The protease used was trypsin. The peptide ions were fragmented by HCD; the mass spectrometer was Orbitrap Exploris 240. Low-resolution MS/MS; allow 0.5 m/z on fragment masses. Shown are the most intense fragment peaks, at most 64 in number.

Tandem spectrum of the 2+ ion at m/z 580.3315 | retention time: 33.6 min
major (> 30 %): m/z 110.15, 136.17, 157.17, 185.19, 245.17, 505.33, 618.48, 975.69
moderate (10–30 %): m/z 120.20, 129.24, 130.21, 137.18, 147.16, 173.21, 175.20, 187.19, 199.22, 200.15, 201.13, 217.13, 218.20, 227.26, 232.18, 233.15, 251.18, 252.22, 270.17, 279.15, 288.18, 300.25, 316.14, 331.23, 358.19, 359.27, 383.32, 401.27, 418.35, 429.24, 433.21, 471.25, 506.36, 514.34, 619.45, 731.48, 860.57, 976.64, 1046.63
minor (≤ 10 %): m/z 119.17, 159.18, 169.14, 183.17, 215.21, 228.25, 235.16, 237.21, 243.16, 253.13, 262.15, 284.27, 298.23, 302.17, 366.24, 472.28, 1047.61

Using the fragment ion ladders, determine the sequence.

The precursor, m/z 580.3315 with charge state 2+, has neutral mass 1158.648 Da.

y series from the C-terminal end, starting value H2O + H+ (19.018):
y1 147.16: +128.14 = K/Q
y2 218.20: +71.04 = A
y3 331.23: +113.03 = L/I
y4 418.35: +87.12 = S
y5 505.33: +86.98 = S
y6 618.48: +113.15 = L/I
y7 731.48: +113.00 = L/I
y8 860.57: +129.09 = E
y9 975.69: +115.12 = D
y10 1046.63: +70.94 = A
Gap from the last y ion to MH+: 113.03 = L/I

Start at 1.007 (a proton) and follow the b series from the N-terminus:
b2 185.19: +184.18 = a gap (could be A + L/I, or P + S, in either order)
b3 300.25: +115.06 = D
b4 429.24: +128.99 = E

The match is LADEIISSIAK (calculated mass 1158.650 Da). These steps cannot tell L from I or K from Q.

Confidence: high
Ions assigned: 129.24 = y1-H2O, 147.16 = y1, 157.17 = a2, 185.19 = b2, 201.13 = y2-NH3, 218.20 = y2, 300.25 = b3, 331.23 = y3, 366.24 = y7 2+, 401.27 = a4 or y4-NH3, 418.35 = y4, 429.24 = b4, 505.33 = y5, 506.36 = y5 iso1, 514.34 = a5, 618.48 = y6, 619.45 = y6 iso1, 731.48 = y7, 860.57 = y8, 975.69 = y9, 976.64 = y9 iso1, 1046.63 = y10, 1047.61 = y10 iso1